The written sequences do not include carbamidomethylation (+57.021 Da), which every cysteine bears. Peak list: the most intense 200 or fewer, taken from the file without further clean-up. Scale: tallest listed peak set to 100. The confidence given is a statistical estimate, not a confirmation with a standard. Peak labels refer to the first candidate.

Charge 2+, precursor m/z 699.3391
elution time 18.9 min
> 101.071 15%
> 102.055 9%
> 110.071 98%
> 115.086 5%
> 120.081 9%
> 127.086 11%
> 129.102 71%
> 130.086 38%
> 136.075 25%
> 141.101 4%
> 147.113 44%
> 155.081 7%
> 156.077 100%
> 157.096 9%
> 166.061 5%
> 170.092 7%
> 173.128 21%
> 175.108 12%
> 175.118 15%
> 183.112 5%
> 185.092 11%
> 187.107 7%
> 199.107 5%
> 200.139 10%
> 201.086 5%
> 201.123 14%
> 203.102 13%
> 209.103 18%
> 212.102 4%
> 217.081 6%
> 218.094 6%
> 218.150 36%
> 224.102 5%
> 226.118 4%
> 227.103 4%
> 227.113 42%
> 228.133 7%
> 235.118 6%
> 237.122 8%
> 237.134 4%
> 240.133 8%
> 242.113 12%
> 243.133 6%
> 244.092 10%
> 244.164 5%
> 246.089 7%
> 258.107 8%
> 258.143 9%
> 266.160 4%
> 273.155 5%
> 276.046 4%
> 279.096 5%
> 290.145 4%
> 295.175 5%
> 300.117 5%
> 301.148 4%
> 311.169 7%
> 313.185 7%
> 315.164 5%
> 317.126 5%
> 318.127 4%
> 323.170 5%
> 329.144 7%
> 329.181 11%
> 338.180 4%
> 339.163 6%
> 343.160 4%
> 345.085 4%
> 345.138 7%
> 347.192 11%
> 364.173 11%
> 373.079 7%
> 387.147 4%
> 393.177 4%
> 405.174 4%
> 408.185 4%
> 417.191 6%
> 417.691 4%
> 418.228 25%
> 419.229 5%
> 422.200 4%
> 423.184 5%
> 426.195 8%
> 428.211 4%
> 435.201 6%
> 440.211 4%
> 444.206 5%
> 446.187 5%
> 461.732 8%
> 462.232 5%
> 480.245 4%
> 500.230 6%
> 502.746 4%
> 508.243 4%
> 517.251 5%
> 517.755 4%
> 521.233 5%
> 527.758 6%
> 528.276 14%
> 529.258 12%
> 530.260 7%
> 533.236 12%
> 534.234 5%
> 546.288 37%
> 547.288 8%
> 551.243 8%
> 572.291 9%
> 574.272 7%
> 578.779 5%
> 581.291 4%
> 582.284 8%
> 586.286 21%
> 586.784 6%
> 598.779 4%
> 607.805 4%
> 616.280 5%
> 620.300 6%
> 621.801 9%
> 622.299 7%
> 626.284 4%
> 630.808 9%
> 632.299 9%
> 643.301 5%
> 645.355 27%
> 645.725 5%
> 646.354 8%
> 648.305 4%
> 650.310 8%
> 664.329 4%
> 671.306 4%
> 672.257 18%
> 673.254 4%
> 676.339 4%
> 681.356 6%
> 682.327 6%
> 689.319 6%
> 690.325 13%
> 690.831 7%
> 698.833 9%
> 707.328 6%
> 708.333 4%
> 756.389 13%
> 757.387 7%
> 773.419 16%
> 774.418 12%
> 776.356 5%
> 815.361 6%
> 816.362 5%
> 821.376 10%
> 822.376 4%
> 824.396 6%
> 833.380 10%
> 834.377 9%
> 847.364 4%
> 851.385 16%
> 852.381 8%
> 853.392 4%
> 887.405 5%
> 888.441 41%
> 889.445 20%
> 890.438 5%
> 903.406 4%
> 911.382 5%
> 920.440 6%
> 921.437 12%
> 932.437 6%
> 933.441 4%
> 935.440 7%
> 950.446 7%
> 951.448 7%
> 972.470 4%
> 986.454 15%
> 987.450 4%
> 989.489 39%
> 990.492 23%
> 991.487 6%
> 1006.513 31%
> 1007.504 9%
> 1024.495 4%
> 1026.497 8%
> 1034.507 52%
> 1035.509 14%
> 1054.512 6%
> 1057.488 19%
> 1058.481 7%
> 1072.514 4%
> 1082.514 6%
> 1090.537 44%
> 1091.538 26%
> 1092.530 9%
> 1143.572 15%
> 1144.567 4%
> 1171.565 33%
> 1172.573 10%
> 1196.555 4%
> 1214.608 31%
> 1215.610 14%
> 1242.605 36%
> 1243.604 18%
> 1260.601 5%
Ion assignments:
m/z 156.08: y1 +H
m/z 227.11: y2 +A
m/z 364.17: y3 +H
m/z 824.40: y7
m/z 246.09: b2 +NM
m/z 317.13: b3 +A
m/z 574.27: b5 +TR
m/z 921.44: b8 +PYS
m/z 1034.51: b9 +I
m/z 1171.57: b10 +H
m/z 586.29: b10^2+
m/z 1242.61: b11 +A
m/z 621.80: b11^2+
m/z 209.10: y2-18
m/z 546.29: y5-18
m/z 903.41: b8-18
m/z 218.09: a2
m/z 1006.51: a9
m/z 1143.57: a10
m/z 1214.61: a11
m/z 690.33: prec-18^2+
m/z 338.18: internal SIH
m/z 110.07: immonium H
m/z 136.08: immonium Y
m/z 547.29: y5-18 13C
m/z 586.78: b10^2+ 13C
m/z 622.30: b11^2+ 13C
m/z 690.83: prec-18^2+ 13C
m/z 1035.51: b9 13C
m/z 1144.57: a10 13C
m/z 1172.57: b10 13C
m/z 1215.61: a11 13C
m/z 1243.60: b11 13C
Match: NMATRPYSIHAH
Estimated probability: 98%
Next best: none close
Mods: none; Elemental formula: C60H92N20O17S; Intensity explained: 32%; Cleavages seen: 7 of 11; Protein: Ceruloplasmin (CP, P00450); Observed mass: 1396.664 Da; Order not shown by the fragments: N1-M2, T4-R5, P6-S8

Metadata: Protease used: trypsin. Tandem mass spectra were obtained on Q Exactive HF-X.